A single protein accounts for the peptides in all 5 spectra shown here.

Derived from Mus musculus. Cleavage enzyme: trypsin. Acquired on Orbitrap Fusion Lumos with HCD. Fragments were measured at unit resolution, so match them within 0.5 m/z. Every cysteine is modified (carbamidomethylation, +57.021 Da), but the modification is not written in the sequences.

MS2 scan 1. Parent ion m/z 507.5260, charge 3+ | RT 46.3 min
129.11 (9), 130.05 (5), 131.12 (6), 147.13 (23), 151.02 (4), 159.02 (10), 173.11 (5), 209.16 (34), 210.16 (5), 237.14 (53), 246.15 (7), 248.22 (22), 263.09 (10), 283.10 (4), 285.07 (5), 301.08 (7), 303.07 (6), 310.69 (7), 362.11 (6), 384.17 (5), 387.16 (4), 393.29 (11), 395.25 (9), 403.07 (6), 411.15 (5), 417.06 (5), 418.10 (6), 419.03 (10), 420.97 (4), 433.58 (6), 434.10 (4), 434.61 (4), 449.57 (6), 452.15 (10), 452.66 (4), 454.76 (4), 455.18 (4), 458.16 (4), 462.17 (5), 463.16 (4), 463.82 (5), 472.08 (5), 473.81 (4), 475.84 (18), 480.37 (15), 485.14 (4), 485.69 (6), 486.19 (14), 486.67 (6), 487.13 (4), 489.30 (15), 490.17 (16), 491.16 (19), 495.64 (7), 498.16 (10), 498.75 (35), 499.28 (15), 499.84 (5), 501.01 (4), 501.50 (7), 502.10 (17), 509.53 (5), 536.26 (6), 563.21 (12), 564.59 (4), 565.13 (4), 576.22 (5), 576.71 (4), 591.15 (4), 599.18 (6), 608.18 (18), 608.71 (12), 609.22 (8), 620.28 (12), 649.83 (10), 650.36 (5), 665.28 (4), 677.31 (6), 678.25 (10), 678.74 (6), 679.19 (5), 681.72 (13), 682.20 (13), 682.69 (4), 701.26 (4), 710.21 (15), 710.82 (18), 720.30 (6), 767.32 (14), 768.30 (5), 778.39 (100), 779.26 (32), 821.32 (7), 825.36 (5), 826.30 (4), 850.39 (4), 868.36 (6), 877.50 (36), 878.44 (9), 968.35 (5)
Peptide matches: {"TGM[Oxidation]SCFTEM[Oxidation]CHK": "very high"}
Ion assignments: 147.13 is y1+; 591.15 is y4+; 720.30 is y5+; 821.32 is y6+; 968.35 is y7+; 608.18 is y9++; 681.72 is y10++; 710.21 is y11++; 159.02 is b2+; 393.29 is b4+; 129.11 is y1-H2O+; 475.84 is y7-H2O++; 131.12 is a2+

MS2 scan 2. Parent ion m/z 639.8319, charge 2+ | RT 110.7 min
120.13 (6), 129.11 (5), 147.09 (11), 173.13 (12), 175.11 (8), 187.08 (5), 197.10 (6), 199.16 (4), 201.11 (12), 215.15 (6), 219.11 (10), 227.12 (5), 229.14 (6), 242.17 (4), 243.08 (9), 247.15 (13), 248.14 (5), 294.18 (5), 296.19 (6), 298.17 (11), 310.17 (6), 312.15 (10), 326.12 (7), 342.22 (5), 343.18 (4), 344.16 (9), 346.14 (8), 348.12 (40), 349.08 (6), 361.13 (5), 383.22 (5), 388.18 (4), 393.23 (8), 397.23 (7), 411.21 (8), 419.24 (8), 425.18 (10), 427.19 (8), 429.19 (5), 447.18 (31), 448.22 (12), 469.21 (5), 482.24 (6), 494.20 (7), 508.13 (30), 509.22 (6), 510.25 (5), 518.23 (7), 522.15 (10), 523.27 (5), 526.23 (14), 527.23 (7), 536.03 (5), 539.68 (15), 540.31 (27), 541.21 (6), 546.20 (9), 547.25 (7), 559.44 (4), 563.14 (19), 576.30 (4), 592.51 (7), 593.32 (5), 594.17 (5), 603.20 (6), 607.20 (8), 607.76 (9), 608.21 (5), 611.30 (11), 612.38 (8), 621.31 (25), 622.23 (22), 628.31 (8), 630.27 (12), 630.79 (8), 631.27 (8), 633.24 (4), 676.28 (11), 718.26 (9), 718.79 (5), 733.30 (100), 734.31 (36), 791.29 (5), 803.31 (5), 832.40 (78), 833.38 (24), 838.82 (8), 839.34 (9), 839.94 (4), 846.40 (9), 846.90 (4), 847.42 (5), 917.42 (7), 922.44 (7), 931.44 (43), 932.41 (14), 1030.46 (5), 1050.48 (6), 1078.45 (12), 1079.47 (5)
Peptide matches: {"SLM[Oxidation]VVGIDICR": "very high"}
Ion assignments: 175.11 is y1+; 448.22 is y3+; 563.14 is y4+; 676.28 is y5+; 733.30 is y6+; 832.40 is y7+; 931.44 is y8+; 1078.45 is y9+; 539.68 is y9++; 201.11 is b2+; 348.12 is b3+; 447.18 is b4+; 546.20 is b5+; 603.20 is b6+; 429.19 is b4-H2O+; 173.13 is a2+; 419.24 is a4+; 518.23 is a5+; 630.79 is parent-H2O++; 734.31 is y6+ iso1; 833.38 is y7+ iso1; 932.41 is y8+ iso1; 1079.47 is y9+ iso1

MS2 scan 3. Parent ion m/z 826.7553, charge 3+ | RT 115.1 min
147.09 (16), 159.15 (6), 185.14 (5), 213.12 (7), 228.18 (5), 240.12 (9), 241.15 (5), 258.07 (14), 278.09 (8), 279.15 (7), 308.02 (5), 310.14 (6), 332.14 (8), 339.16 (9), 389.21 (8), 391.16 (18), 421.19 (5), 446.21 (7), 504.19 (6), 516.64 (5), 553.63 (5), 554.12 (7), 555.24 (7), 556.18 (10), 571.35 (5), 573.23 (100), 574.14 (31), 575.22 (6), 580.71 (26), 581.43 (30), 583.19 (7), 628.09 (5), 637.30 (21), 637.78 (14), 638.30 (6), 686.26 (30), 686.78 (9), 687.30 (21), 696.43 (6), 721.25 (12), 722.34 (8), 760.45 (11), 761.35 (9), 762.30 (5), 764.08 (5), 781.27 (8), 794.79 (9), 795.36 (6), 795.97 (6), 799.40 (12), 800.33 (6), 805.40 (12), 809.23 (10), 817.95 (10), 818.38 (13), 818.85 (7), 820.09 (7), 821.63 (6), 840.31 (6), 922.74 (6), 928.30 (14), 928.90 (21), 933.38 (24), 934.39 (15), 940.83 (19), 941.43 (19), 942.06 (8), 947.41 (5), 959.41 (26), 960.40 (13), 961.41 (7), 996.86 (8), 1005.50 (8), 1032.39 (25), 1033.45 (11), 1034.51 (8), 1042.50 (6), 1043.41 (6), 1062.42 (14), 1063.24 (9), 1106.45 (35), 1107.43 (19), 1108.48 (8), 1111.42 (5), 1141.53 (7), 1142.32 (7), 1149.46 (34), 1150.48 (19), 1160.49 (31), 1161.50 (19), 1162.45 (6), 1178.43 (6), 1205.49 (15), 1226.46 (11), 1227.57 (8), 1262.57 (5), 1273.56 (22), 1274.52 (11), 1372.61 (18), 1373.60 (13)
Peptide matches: {"AIQVHGDPDVQLVM[Oxidation]CILPSNQK": "very high"}
Ion assignments: 147.09 is y1+; 389.21 is y3+; 573.23 is y5+; 686.26 is y6+; 799.40 is y7+; 959.41 is y8+; 1106.45 is y9+; 1205.49 is y10+; 185.14 is b2+; 721.25 is b7+; 818.38 is b8+; 933.38 is b9+; 1032.39 is b10+; 516.64 is b10++; 1160.49 is b11+; 580.71 is b11++; 1273.56 is b12+; 637.30 is b12++; 1372.61 is b13+; 686.78 is b13++; 760.45 is b14++; 840.31 is b15++; 258.07 is y2-NH3+; 555.24 is y5-H2O+; 556.18 is y5-NH3+; 941.43 is y8-H2O+; 574.14 is y5+ iso1; 722.34 is b7+ iso1; 934.39 is b9+ iso1; 960.40 is y8+ iso1; 1033.45 is b10+ iso1; 1107.43 is y9+ iso1; 1161.50 is b11+ iso1; 1274.52 is b12+ iso1; 1373.60 is b13+ iso1

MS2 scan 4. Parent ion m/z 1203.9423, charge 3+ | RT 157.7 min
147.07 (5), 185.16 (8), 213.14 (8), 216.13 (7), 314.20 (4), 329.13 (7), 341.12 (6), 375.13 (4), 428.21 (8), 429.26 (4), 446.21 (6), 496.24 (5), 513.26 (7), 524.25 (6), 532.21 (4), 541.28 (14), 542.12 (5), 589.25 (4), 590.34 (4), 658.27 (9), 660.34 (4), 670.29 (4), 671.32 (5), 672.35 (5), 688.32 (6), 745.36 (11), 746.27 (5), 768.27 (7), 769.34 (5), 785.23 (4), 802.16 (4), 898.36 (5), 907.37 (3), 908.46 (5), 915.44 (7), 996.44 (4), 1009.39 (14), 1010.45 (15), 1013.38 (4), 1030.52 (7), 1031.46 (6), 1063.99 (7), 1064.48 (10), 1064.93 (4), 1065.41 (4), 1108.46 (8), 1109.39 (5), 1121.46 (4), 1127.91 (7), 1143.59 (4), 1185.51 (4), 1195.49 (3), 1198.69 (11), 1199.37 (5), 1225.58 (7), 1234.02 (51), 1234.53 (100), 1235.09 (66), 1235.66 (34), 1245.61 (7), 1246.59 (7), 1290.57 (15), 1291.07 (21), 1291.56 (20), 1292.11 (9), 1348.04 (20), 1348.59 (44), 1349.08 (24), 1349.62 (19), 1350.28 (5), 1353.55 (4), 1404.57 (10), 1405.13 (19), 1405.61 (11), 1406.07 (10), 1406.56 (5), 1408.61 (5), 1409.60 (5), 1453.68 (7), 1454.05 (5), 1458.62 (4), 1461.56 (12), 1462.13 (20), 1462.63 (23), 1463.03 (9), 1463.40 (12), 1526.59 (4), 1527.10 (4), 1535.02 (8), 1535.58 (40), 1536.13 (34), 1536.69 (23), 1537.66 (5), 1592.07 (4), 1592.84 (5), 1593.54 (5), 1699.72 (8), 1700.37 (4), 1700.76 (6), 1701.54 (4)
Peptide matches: {"LVTNLFNLDLPQDWQLYQYHVTYSPDLASR": "very high"}
Ion assignments: 446.21 is y4+; 658.27 is y6+; 745.36 is y7+; 908.46 is y8+; 1009.39 is y9+; 1108.46 is y10+; 1245.61 is y11+; 1408.61 is y12+; 1699.72 is y14+; 1064.48 is y17++; 1121.46 is y18++; 1185.51 is y19++; 1234.53 is y20++; 1291.07 is y21++; 1348.59 is y22++; 1405.13 is y23++; 1462.13 is y24++; 1535.58 is y25++; 213.14 is b2+; 314.20 is b3+; 541.28 is b5+; 688.32 is b6+; 915.44 is b8+; 1030.52 is b9+; 1143.59 is b10+; 524.25 is b5-NH3+; 670.29 is b6-H2O+; 671.32 is b6-NH3+; 185.16 is a2+; 542.12 is b5+ iso1; 746.27 is y7+ iso1; 1109.39 is y10+ iso1

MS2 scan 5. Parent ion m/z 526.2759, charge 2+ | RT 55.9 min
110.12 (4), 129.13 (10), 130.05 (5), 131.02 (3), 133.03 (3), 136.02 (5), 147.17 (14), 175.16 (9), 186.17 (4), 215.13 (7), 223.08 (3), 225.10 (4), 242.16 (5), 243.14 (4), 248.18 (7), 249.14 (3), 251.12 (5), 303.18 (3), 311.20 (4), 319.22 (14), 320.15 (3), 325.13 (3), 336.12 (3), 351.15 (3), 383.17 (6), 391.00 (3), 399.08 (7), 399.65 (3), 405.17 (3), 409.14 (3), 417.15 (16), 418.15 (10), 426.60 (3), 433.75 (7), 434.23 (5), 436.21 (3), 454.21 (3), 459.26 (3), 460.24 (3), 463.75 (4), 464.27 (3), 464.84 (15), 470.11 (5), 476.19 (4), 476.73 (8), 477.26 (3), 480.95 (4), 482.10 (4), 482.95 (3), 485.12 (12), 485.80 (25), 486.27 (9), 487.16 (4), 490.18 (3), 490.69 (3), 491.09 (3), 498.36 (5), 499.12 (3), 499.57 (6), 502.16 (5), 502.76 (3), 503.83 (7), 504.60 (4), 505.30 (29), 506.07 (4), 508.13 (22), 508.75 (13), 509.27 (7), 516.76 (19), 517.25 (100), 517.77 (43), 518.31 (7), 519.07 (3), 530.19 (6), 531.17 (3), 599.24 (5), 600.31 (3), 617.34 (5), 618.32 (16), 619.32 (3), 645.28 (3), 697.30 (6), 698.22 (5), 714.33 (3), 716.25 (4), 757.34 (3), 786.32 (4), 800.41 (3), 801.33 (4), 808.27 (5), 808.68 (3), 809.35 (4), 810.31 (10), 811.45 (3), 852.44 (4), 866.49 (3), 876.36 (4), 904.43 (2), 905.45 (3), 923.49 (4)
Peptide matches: {"QGTM[Oxidation]LSVATK": "very high"}
Ion assignments: 147.17 is y1+; 248.18 is y2+; 319.22 is y3+; 505.30 is y5+; 618.32 is y6+; 866.49 is y8+; 923.49 is y9+; 186.17 is b2+; 434.23 is b4+; 129.13 is y1-H2O+; 417.15 is b4-NH3+; 530.19 is b5-NH3+; 617.34 is b6-NH3+; 517.25 is parent-H2O++; 531.17 is b5-NH3+ iso1; 619.32 is y6+ iso1

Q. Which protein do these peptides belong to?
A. Piwi-like protein 4 (Piwil4, Q8CGT6).

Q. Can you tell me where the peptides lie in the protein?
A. LVTNLFNLDLPQDWQLYQYHVTYSPDLASR (103-132), TGMSCFTEMCHK (279-290), AIQVHGDPDVQLVMCILPSNQK (530-551), QGTMLSVATK (580-589), SLMVVGIDICR (611-621).

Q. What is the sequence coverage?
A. Of 848 residues, they cover 85 (10%).